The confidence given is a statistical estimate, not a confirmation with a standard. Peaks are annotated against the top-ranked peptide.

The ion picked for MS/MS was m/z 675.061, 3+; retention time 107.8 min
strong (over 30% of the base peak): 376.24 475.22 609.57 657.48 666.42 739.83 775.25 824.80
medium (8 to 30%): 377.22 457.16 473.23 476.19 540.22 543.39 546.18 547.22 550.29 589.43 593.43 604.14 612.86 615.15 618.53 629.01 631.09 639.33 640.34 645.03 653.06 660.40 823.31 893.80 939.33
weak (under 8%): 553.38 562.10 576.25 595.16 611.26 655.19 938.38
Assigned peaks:
376.24: y1 +K[+229.1629]
475.22: y2 +V
546.18: y3 +A
543.39: y8(2+)
823.31: b4
938.38: b5 +D
562.10: b7(2+) +PS
618.53: b8(2+) +L
739.83: b10(2+) +LE
775.25: b11(2+) +A
824.80: b12(2+) +V
457.16: y2-H2O
609.57: b8-H2O(2+) or a3
476.19: y2+i
547.22: y3+i
Suggested sequence: [+229.1629]-FLFWDPSLLEAVK[+229.1629]
Estimated confidence: high, 99%
Modifications: a TMT 6/10/11-plex tag on the N-terminus and a TMT 6/10/11-plex tag on K13 | Bonds covered: 7 of 12 | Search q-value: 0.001 | Protein: Phospholipid-transporting ATPase ID (ATP8B2, P98198) | Taxon: Homo sapiens | Measured neutral mass: 2022.161 Da | Order not shown by the fragments: F1-W4, P6-S7, L9-E10

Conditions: In terms of species, the sample is from Homo sapiens. Recorded for this sample: material: cells (streptavidin-enriched proximity-labeled proteins); genotype: doxycycline-inducible AT1R-APEX overexpression; extract: biotin-streptavidin enrichment; method: TMT multiplexed labeling, Orbitrap. The digesting enzyme was trypsin. The method of fragmentation was CID. MS2 resolution: low (0.5 m/z tolerance).